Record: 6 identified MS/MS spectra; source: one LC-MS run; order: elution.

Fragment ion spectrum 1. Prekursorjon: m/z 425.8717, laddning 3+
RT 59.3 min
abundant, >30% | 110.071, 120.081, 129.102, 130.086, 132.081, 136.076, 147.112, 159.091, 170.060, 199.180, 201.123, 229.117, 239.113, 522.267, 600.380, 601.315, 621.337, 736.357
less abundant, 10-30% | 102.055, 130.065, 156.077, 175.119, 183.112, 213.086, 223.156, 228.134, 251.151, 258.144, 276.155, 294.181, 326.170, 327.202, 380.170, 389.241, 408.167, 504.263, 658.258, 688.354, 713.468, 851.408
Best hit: WTHYSPDLEK, secure
Ions assigned: Imm-H (110.071) | Imm-Y (136.076) | y1-H2O+ (129.102) | y1+ (147.112) | Imm-W (159.091) | y5+ (601.315) | y1-NH3+ (130.086) | y3+ (389.241) | y4+ (504.263) | Imm-E (102.055) | y7+ (851.408) | y6+ (688.354) | y2-H2O+ (258.144) | int. PDL (326.170) | y2+ (276.155)

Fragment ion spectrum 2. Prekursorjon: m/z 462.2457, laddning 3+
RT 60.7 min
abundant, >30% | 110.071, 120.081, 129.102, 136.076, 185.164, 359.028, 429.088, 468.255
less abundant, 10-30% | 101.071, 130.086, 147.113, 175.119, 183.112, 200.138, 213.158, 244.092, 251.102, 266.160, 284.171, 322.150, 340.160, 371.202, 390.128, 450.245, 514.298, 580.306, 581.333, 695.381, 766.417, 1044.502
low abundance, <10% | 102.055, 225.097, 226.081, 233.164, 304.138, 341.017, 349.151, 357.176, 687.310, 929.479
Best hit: VLQDYANIPSHK, secure
Ions assigned: y4+ (468.255) | a2+ (185.164) | Imm-Y (136.076) | Imm-H (110.071) | y1-H2O+ (129.102) | y1+ (147.113) | y2+ (284.171) | y1-NH3+ (130.086) | b2+ (213.158) | y7+ (766.417) | y4-H2O+ (450.245) | y2-H2O+ (266.160) | y3+ (371.202) | y6+ (695.381) | int. PSH (322.150) | int. QD (244.092) | y9+ (1044.502) | Imm-Q (101.071) | y5+ (581.333) | y8+ (929.479) | int. SH (225.097) | int. PSH-H2O (304.138) | int. YAN (349.151) | int. LQD (357.176)

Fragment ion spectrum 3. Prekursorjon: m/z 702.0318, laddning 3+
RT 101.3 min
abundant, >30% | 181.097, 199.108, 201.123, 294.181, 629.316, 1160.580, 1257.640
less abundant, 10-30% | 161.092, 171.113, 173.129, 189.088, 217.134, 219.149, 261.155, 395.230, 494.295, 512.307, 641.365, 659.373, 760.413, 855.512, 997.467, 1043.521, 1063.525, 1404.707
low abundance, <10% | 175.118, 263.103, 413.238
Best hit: STPTLTVFPPSSEELKENK, probable
Ions assigned: y11+ (1257.640) | y10+ (1160.580) | y11++ (629.316) | int. TP-H2O (181.097) | int. TV (201.123) | int. TP (199.108) | y6+ (760.413) | y12+ (1404.707) | y2+ (261.155) | a2+ (161.092) | int. TV-CO (173.129) | int. TP-CO (171.113) | int. PTLTVF (659.373) | int. PTLTV (512.307) | y9+ (1063.525) | b2+ (189.088) | int. TPTL (413.238)

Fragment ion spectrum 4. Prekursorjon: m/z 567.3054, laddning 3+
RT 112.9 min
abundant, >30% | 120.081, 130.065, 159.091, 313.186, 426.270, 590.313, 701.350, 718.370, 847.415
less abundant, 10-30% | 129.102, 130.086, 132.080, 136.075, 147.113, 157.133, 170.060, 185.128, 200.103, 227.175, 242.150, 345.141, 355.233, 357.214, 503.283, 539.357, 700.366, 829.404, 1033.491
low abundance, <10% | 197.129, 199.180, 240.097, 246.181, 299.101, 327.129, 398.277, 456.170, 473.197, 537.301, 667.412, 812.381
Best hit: IAQLLQWEQSEQVK, secure
Ions assigned: Imm-W (159.091) | b3+ (313.186) | y5+ (590.313) | y6+ (718.370) | b4+ (426.270) | y7+ (847.415) | y6-NH3+ (701.350) | y8+ (1033.491) | y1-H2O+ (129.102) | int. QL (242.150) | y1+ (147.113) | int. AQ (200.103) | b5+ (539.357) | int. EQS (345.141) | y7-H2O+ (829.404) | b2+ (185.128) | int. LL (227.175) | y6-H2O+ (700.366) | y1-NH3+ (130.086) | y3-NH3+ (357.214) | int. QLL (355.233) | a2+ (157.133) | y4+ (503.283) | int. EQS-H2O (327.129) | int. LL-CO (199.180) | a4+ (398.277) | int. QSEQ (473.197) | y2+ (246.181) | b6+ (667.412)

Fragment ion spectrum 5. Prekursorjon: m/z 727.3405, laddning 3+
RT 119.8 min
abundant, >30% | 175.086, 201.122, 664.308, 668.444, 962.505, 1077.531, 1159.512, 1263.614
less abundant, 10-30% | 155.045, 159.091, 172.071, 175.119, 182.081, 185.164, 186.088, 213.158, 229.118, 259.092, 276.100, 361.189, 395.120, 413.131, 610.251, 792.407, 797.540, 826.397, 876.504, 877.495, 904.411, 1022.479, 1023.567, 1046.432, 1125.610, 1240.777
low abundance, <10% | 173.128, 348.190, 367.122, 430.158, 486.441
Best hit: GNEEVSMGIWDGLKPSSMSR, probable
Ions assigned: y6+ (664.308) | y11+ (1263.614) | y9+ (962.505) | int. EV-CO (201.122) | y10+ (1077.531) | y7+ (792.407) | Imm-W (159.091) | b2+ (172.071) | y1+ (175.119) | b2-NH3+ (155.045) | int. SMG (276.100) | int. EV (229.118) | y15++ (826.397) | int. EE (259.092) | b4-NH3+ (413.131) | b4+ (430.158)

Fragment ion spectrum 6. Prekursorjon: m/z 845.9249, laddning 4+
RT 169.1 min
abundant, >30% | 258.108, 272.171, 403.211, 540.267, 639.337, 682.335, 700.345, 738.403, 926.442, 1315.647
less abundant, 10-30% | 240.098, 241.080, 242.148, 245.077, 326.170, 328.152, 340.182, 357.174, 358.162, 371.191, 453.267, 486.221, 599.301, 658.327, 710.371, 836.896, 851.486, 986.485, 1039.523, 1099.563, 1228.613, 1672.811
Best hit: VEQELTPELLQEWLDELSETM(ox)LVVHMPR, secure
Ions assigned: y5+ (639.337) | y4+ (540.267) | y2+ (272.171) | int. EQ (258.108) | y3+ (403.211) | y6+ (738.403) | b6+ (700.345) | y11+ (1315.647) | b8+ (926.442) | b6-H2O+ (682.335) | y9+ (1099.563) | y16++ (986.485) | int. DE (245.077) | int. QEL (371.191) | int. PELLQE (710.371) | y10+ (1228.613) | int. EQ-H2O (240.098) | y14+ (1672.811) | b5+ (599.301) | b9+ (1039.523) | y7+ (851.486) | int. LDE (358.162) | b4+ (486.221) | y11++ (658.327) | int. PELL (453.267) | y14++ (836.896) | int. LQ (242.148) | b3+ (357.174)

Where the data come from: The proteins were cleaved with trypsin. Acquisition instrument: Q Exactive Plus.